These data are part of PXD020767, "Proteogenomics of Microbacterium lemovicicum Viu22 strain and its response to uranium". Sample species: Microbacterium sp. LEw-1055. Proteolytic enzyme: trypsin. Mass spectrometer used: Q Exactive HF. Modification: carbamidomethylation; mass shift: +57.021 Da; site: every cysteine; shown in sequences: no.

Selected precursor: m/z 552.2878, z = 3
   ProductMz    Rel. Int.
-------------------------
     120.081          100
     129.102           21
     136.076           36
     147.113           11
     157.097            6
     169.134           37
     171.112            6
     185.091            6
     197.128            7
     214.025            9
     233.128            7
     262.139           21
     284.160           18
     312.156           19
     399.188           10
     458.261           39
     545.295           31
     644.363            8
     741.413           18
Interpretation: TPYKGGYFPVSPVDK
Assignment confidence: 90%
Calculated monoisotopic mass: 1653.8403 Da
Precursor mass error: +0.8 ppm
Explained intensity: 96%
Bond coverage: 6 of 14
Peak identities: {"imm F": 120.08, "y1-H2O": 129.10, "imm Y": 136.08, "y1": 147.11, "internal SP-CO": 157.10, "internal PV-CO": 169.13, "a2": 171.11, "internal SP": 185.09, "internal PV": 197.13, "y2": 262.14, "internal PVS": 284.16, "internal PVD": 312.16, "internal SPVD": 399.19, "y4": 458.26, "y5": 545.30, "y6": 644.36, "y7": 741.41}